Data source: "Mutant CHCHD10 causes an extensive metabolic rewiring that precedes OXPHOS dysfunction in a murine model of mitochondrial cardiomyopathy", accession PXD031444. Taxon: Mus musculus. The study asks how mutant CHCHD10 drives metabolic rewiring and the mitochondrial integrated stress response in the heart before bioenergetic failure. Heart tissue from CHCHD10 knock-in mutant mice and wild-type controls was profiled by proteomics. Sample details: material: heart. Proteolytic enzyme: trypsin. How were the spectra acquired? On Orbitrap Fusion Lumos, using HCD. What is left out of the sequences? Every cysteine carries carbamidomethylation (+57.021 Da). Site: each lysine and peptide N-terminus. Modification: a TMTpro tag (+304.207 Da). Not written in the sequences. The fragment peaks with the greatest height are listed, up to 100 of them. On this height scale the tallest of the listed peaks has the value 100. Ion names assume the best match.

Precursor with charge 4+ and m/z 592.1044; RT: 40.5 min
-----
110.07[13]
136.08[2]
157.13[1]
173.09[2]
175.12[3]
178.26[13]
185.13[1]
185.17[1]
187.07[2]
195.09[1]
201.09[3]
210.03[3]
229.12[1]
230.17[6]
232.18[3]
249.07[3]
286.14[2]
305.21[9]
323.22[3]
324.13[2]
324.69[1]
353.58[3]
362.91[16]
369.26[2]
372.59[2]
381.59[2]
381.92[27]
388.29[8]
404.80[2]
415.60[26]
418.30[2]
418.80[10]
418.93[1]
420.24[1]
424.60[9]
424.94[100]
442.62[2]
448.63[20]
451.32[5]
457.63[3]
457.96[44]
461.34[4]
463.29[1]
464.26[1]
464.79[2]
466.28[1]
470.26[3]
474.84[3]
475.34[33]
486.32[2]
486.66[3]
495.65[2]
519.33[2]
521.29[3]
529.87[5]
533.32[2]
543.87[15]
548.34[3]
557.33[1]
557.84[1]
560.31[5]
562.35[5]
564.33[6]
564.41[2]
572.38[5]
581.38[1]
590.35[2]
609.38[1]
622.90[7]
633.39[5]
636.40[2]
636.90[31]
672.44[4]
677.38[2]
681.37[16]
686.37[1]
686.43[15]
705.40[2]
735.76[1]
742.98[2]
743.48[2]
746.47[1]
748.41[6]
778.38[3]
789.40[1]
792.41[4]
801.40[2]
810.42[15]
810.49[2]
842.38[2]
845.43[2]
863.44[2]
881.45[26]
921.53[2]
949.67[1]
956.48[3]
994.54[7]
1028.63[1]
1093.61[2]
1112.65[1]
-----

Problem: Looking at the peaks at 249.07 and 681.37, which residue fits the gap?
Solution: Measured gap 432.30 versus residue mass 432.30: a match to lysine (K) with a TMTpro tag.

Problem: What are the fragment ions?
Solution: {"y2": 249.07, "y3": 681.37, "y4": 810.42, "y5": 881.45, "y6": 994.54, "y7": 1093.61, "b1^2": 369.26, "b2^2": 418.80, "b3": 949.67, "b3^2": 475.34, "b4^2": 543.87, "b4^3": 362.91, "b5^2": 572.38, "b5^3": 381.92, "b6^2": 636.90, "b6^3": 424.94, "b7^2": 686.43, "b7^3": 457.96, "b8^2": 742.98, "b8^3": 495.65, "b9^3": 519.33, "b10^3": 562.35, "y4-H2O": 792.41, "y5-H2O": 863.44, "int IA-CO": 157.13, "int AE-CO": 173.09, "int IA": 185.13, "int GE": 187.07, "int HG": 195.09, "int AE": 201.09, "int EV": 229.12, "int GEV": 286.14, "int HGE": 324.13, "int KD": 548.34, "int AEK": 633.39, "int EKD": 677.38, "int IAEK": 746.47, "int AEKD": 748.41, "imm(H)": 110.07, "intact tag": 305.21, "b8^2 isotope": 743.48}

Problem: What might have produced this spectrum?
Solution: KVLHGEVIAEKDD
Match confidence: confident, 99%

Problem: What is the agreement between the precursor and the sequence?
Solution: Computed m/z 592.1031, giving +2.1 ppm error.

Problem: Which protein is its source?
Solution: Very-long-chain (3R)-3-hydroxyacyl-CoA dehydratase 1 (Hacd1, Q9QY80), residues 269 to 281.